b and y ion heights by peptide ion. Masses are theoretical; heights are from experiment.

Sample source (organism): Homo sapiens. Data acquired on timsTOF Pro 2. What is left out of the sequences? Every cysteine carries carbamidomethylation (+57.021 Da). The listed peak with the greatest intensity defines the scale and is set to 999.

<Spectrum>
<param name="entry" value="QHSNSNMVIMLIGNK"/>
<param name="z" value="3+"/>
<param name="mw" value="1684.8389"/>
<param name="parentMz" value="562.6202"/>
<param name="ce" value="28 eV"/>
<mz>318.177 334.641 338.197 394.739 431.261 449.695 467.200 506.237 544.345 554.232 571.758 668.275 675.386 788.470 799.315 887.538 898.384 1011.468 1018.579 1142.508</mz>
<intensity>246 779 743 579 348 686 256 553 630 512 938 471 763 999 394 302 420 384 548 364</intensity>
<assignment>"y3" "b6^2" "y6^2" "y7^2" "y4" "b8^2" "b4" "b9^2" "y5" "b5" "b10^2" "b6" "y6" "y7" "b7" "y8" "b8" "b9" "y9" "b10"</assignment>
</Spectrum>

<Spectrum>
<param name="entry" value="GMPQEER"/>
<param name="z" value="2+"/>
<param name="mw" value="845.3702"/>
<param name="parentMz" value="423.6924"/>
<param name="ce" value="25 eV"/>
<mz>304.162 433.204 543.223 561.263 658.315</mz>
<intensity>301 296 504 671 999</intensity>
<assignment>"y2" "y3" "b5" "y4" "y5"</assignment>
</Spectrum>

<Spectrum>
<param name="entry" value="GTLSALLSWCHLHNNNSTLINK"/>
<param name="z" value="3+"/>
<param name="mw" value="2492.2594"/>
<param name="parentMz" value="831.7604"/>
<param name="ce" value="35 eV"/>
<mz>272.160 338.205 374.240 487.324 543.314 588.372 634.341 656.398 702.871 782.886 875.926 919.442 975.984 1017.532 1032.526 1068.044 1111.560 1117.063 1154.591 1168.102 1267.675 1339.683</mz>
<intensity>271 446 318 676 645 46 645 328 563 563 543 559 676 543 369 574 635 999 261 277 410 230</intensity>
<assignment>"b3" "y6^2" "y3" "y4" "b6" "y5" "y11^2" "b7" "y12^2" "y13^2" "y14^2" "y15^2" "y16^2" "y9" "y17^2" "y18^2" "y19^2" "b20^2" "y10" "y20^2" "y11" "b12"</assignment>
</Spectrum>

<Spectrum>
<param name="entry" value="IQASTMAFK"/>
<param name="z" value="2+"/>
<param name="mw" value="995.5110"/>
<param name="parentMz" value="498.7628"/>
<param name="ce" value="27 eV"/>
<mz>365.218 496.259 597.307 684.339 703.344 755.376 850.413 883.434</mz>
<intensity>333 470 852 460 367 999 147 407</intensity>
<assignment>"y3" "y4" "y5" "y6" "b7" "y7" "b8" "y8"</assignment>
</Spectrum>

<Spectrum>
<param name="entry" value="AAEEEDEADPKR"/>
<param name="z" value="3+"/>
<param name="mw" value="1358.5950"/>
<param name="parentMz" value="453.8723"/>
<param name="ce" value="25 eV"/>
<mz>303.214 358.190 400.267 415.704 515.294 530.209 544.746 586.331 609.268 644.786 715.373 774.279 830.400 959.443 1088.485</mz>
<intensity>394 526 610 741 463 294 999 394 558 683 337 373 447 321 258</intensity>
<assignment>"y2" "y6^2" "y3" "y7^2" "y4" "b5" "y9^2" "y5" "y10^2" "y11^2" "y6" "b7" "y7" "y8" "y9"</assignment>
</Spectrum>